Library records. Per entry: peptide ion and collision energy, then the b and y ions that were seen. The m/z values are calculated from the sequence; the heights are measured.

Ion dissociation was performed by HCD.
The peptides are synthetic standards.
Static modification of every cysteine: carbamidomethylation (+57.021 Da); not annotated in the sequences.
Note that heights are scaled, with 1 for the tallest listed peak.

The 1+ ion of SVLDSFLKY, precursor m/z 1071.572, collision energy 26
187.108  0.07 <b2>
300.192  0.06 <b3>
310.176  0.48 <y2>
415.219  0.29 <b4>
423.260  0.42 <y3>
502.251  0.29 <b5>
570.329  0.29 <y4>
649.319  1.00 <b6>
657.361  0.78 <y5>
762.403  0.96 <b7>
772.388  0.27 <y6>
885.472  0.33 <y7>
890.498  0.43 <b8>

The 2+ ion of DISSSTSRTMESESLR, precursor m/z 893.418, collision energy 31
175.119  0.26 <y1>
229.118  0.10 <b2>
288.203  0.02 <y2>
316.150  0.05 <b3>
375.235  0.21 <y3>
504.278  0.01 <y4>
591.310  0.18 <y5>
598.290  0.04 <y10++>
692.330  0.02 <y12++>
720.352  0.04 <y6>
735.846  0.04 <y13++>
779.362  0.05 <y14++>
834.395  0.05 <b8>
835.904  1.00 <y15++>
851.393  0.04 <y7>
935.443  0.02 <b9>
952.440  0.10 <y8>
1066.483  0.02 <b10>
1195.526  0.13 <b11>
1282.558  0.03 <b12>
1411.601  0.11 <b13>
1498.633  0.04 <b14>
1611.717  0.05 <b15>

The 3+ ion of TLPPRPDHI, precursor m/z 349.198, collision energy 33
132.102  0.12 <y1>
215.139  0.15 <b2>
269.161  0.24 <y2>
367.701  0.22 <y6++>
416.227  0.19 <y7++>
481.241  0.13 <y4>
637.342  0.04 <y5>
734.394  1.00 <y6>

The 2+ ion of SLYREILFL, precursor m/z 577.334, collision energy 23
132.102  0.15 <y1>
201.123  0.04 <b2>
279.170  0.52 <y2>
381.711  0.04 <b6++>
392.254  0.04 <y3>
438.253  0.10 <b7++>
511.787  0.11 <b8++>
520.288  0.01 <b4>
649.330  0.02 <b5>
762.414  0.23 <b6>
790.482  0.02 <y6>
875.499  1.00 <b7>
953.545  0.12 <y7>
1022.567  0.37 <b8>

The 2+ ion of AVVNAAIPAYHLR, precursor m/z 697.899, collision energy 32
171.113  0.21 <b2>
175.119  0.04 <y1>
270.181  0.06 <b3>
288.203  0.02 <y2>
378.711  0.05 <y6++>
384.224  0.04 <b4>
425.262  0.04 <y3>
435.253  0.01 <y7++>
455.261  0.09 <b5>
470.772  0.01 <y8++>
506.290  0.01 <y9++>
526.298  0.08 <b6>
554.301  0.01 <b11++>
563.312  0.01 <y10++>
588.325  0.02 <y4>
612.846  0.01 <y11++>
639.382  0.01 <b7>
659.362  0.02 <y5>
756.415  1.00 <y6>
869.499  0.19 <y7>
940.536  0.24 <y8>
1011.573  0.11 <y9>
1107.595  0.01 <b11>
1125.616  0.15 <y10>
1224.685  0.04 <y11>

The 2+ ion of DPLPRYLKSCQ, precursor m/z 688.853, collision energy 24
147.076  0.02 <y1>
213.087  0.01 <b2>
307.107  0.02 <y2>
326.171  0.01 <b3>
394.139  0.02 <y3>
522.234  0.01 <y4>
526.271  0.03 <y8++>
535.803  0.01 <b9++>
579.325  0.01 <b5>
582.813  0.01 <y9++>
615.819  0.03 <b10++>
631.340  1.00 <y10++>
635.318  0.01 <y5>
742.388  0.01 <b6>
855.472  0.01 <b7>
983.567  0.02 <b8>
1051.535  0.03 <y8>
1070.599  0.01 <b9>
1164.619  0.01 <y9>
1230.630  0.01 <b10>

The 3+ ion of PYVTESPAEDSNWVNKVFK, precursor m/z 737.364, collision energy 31
147.113  0.34 <y1>
197.128  0.09 <y3++>
261.123  1.00 <b2>
294.181  0.41 <y2>
360.192  0.26 <b3>
393.250  0.19 <y3>
460.771  0.03 <y7++>
461.239  0.06 <b4>
521.345  0.05 <y4>
561.309  0.05 <y9++>
590.282  0.11 <b5>
618.822  0.04 <y10++>
635.388  0.16 <y5>
677.314  0.15 <b6>
718.862  0.05 <y12++>
734.456  0.19 <y6>
767.388  0.47 <y13++>
810.904  0.30 <y14++>
845.404  0.09 <b8>
875.426  0.08 <y15++>
920.535  0.11 <y7>
925.950  0.30 <y16++>
974.447  0.06 <b9>
975.484  0.37 <y17++>
1034.578  0.05 <y8>
1057.016  0.06 <y18++>
1121.610  0.09 <y9>
1236.637  0.07 <y10>
1365.680  0.05 <y11>
1436.717  0.04 <y12>
1533.770  0.13 <y13>
1620.802  0.04 <y14>

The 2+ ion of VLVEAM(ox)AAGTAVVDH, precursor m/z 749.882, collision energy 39
156.077  1.00 <y1>
213.160  0.61 <b2>
271.104  0.29 <y2>
370.172  0.18 <y3>
469.241  0.06 <y4>
540.278  0.06 <y5>
698.347  0.06 <y7>
769.384  0.06 <y8>
840.421  0.06 <y9>